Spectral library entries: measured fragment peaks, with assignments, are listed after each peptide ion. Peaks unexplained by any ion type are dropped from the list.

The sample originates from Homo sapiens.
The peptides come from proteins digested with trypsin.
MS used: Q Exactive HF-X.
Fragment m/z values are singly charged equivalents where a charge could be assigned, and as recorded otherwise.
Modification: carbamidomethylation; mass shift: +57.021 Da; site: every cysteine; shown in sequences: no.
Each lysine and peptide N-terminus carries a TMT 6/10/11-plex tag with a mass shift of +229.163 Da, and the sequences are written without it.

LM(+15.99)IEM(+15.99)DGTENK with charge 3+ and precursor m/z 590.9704
pico m/z 102.055, int. 22.68 <imm. E>
pico m/z 230.171, int. 100.00 <whole tag>
pico m/z 263.070, int. 6.87 <internal M(+15.99)D>
pico m/z 315.260, int. 15.84 <a1>
pico m/z 343.255, int. 43.24 <b1>
pico m/z 376.277, int. 49.07 <y1>
pico m/z 426.293, int. 21.74 <b2-CH4SO>
pico m/z 473.294, int. 10.68 <y2-NH3>
pico m/z 490.291, int. 57.62 <b2>
pico m/z 490.320, int. 54.35 <y2>
pico m/z 539.377, int. 14.51 <b3-CH4SO>
pico m/z 575.380, int. 25.02 <a3>
pico m/z 601.353, int. 11.72 <y3-H2O>
pico m/z 603.375, int. 29.81 <b3>
pico m/z 619.364, int. 29.91 <y3>
pico m/z 668.420, int. 25.37 <b4-CH4SO>
pico m/z 720.416, int. 5.79 <y4>
pico m/z 732.418, int. 25.29 <b4>
How sure: 0.99

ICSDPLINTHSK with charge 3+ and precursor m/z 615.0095
pico m/z 110.072, int. 36.35 <imm. H>
pico m/z 183.150, int. 8.25 <internal PL-CO>
pico m/z 211.145, int. 7.50 <internal PL>
pico m/z 230.171, int. 81.93 <whole tag>
pico m/z 239.115, int. 3.83 <internal TH>
pico m/z 315.260, int. 19.97 <a1>
pico m/z 343.255, int. 25.51 <b1>
pico m/z 376.277, int. 27.81 <y1>
pico m/z 463.309, int. 72.12 <y2>
pico m/z 503.286, int. 10.19 <b2>
pico m/z 582.358, int. 8.61 <y3-H2O>
pico m/z 590.318, int. 5.75 <b3>
pico m/z 600.369, int. 41.38 <y3>
pico m/z 687.335, int. 4.56 <b4-H2O>
pico m/z 701.416, int. 14.06 <y4>
pico m/z 705.346, int. 100.00 <b4>
pico m/z 798.436, int. 4.93 <y5-NH3>
pico m/z 802.399, int. 34.16 <b5>
pico m/z 815.460, int. 21.06 <y5>
pico m/z 887.488, int. 14.65 <a6>
pico m/z 915.484, int. 15.37 <b6>
pico m/z 1028.570, int. 5.56 <b7>
How sure: 0.99

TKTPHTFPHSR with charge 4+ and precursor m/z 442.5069
pico m/z 110.072, int. 35.79 <imm. H>
pico m/z 120.081, int. 13.56 <imm. F>
pico m/z 175.119, int. 19.19 <y1>
pico m/z 207.125, int. 7.24 <internal PH-CO>
pico m/z 230.171, int. 28.88 <whole tag>
pico m/z 235.120, int. 22.77 <internal PH>
pico m/z 248.636, int. 7.59 <y4²⁺>
pico m/z 262.152, int. 9.60 <y2>
pico m/z 399.211, int. 16.17 <y3>
pico m/z 479.236, int. 5.81 <y4-NH3>
pico m/z 496.264, int. 49.29 <y4>
pico m/z 643.332, int. 5.45 <y5>
pico m/z 688.478, int. 23.88 <b2>
pico m/z 744.380, int. 5.68 <y6>
pico m/z 761.531, int. 20.37 <a3>
pico m/z 771.515, int. 22.34 <b3-H2O>
pico m/z 789.525, int. 100.00 <b3>
pico m/z 995.643, int. 24.98 <a5>
pico m/z 1023.638, int. 33.35 <b5>
pico m/z 1106.676, int. 31.32 <b6-H2O>
How sure: 0.99